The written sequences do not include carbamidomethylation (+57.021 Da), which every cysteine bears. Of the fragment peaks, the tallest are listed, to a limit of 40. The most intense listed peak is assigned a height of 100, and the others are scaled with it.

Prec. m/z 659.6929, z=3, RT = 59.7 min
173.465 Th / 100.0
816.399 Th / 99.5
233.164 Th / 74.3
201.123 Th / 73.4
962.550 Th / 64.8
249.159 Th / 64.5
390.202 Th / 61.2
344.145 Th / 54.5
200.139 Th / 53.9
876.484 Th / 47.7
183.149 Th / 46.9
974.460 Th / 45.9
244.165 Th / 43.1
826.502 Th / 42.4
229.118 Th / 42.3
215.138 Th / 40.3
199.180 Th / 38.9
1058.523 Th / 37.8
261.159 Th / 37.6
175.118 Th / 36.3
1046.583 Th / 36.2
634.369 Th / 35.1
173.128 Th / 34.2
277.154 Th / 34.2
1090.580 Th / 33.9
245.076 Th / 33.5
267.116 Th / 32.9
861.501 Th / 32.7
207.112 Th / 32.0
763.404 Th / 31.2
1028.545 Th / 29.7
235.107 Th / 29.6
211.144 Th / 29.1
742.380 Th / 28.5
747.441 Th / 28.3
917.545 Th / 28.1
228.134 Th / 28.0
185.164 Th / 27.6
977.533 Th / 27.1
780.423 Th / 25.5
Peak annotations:
a2 200.139
b2 228.134
y6 634.369
y8 861.501
y9 962.550
Top hit: NLQAYTNPLTVQALTTTK (prob. 60%)
Measured neutral mass: 1976.057 Da

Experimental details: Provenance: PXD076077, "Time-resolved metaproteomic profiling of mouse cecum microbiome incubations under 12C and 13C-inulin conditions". Cleavage enzyme: trypsin. Mass spectrometer Orbitrap Fusion, fragmentation HCD.